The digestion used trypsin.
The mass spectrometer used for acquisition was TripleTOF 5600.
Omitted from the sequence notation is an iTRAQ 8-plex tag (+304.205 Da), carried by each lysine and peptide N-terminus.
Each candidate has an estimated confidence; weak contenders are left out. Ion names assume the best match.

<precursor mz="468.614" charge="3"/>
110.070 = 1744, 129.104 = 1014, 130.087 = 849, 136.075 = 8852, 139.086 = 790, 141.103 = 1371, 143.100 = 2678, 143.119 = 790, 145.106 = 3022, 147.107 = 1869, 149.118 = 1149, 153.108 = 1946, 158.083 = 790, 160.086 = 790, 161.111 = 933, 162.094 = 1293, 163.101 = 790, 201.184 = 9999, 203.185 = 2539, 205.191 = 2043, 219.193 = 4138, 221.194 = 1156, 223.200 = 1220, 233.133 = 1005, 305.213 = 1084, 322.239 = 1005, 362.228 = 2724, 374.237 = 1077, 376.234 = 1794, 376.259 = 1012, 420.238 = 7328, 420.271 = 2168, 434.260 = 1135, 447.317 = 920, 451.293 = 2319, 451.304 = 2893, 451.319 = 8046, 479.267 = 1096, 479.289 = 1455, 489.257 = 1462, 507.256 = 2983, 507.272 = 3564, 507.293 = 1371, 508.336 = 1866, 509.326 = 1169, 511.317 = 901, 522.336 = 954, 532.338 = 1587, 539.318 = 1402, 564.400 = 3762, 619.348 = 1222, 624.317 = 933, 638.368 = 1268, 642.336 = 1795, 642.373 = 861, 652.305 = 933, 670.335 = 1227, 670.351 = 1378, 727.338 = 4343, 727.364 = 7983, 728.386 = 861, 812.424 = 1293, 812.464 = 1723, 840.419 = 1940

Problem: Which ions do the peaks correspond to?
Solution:
451.319  y1 +K
564.400  y2 +I
420.238  b1 +D
507.272  b2 +S
670.335  b3 +Y
727.364  b4 +G
489.257  b2-H2O
642.336  a3
136.075  immonium Y
305.213  cleaved tag

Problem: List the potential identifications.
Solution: DSYGLIK [99%]